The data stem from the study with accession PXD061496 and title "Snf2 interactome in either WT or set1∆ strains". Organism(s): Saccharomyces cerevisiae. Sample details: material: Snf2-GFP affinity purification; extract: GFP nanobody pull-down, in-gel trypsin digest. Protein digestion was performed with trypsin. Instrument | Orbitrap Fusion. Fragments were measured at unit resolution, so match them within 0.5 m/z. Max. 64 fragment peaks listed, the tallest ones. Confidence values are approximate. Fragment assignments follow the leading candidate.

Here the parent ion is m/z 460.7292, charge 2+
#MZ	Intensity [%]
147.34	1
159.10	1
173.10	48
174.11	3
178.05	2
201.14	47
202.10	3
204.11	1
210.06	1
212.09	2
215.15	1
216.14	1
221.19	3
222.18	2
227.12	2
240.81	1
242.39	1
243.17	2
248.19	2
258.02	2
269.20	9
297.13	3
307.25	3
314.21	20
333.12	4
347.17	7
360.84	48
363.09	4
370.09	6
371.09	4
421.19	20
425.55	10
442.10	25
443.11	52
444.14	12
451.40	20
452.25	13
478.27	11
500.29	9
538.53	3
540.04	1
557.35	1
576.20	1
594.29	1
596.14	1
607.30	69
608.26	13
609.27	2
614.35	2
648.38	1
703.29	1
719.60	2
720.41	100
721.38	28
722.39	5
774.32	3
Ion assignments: y2 = 307.25, y3 = 421.19, y4 = 607.30, y5 = 720.41, y5^2 = 360.84, b2 = 201.14, b3 = 314.21, b4 = 500.29, b6 = 774.32, a2 = 173.10, y4+i = 608.26, y5+i = 721.38
Peptide matches: {"SLIE[Carbamidomethyl]NC[Carbamidomethyl]K": "75%"}
Neutral mass: 919.444 Da